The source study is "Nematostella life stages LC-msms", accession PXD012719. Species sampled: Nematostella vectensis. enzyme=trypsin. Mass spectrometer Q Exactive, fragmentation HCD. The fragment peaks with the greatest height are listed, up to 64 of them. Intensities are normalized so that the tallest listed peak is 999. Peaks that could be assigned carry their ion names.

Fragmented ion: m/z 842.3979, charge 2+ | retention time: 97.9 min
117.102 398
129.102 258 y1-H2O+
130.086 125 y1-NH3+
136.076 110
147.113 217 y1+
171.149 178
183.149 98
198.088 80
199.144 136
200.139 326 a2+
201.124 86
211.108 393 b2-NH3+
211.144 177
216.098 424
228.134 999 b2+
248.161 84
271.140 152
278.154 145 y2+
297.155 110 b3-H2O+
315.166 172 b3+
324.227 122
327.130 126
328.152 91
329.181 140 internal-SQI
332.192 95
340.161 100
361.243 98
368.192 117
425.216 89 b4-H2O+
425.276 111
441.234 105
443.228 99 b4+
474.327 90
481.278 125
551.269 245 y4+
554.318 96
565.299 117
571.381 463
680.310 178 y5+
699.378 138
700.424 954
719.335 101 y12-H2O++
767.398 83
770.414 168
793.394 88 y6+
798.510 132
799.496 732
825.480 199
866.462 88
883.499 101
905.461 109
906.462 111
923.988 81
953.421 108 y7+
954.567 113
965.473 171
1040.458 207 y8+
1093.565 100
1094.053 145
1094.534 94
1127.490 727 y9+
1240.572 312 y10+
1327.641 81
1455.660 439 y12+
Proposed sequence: VQSQISSC[Carbamidomethyl]IEC[Carbamidomethyl]LMK selected as M+1, good
Chemical formula: C68H119N19O24S3 | Measured neutral mass: 1682.781 Da (M+1 peak) | Order not fixed by the main ion series: V1-Q2, C11-L12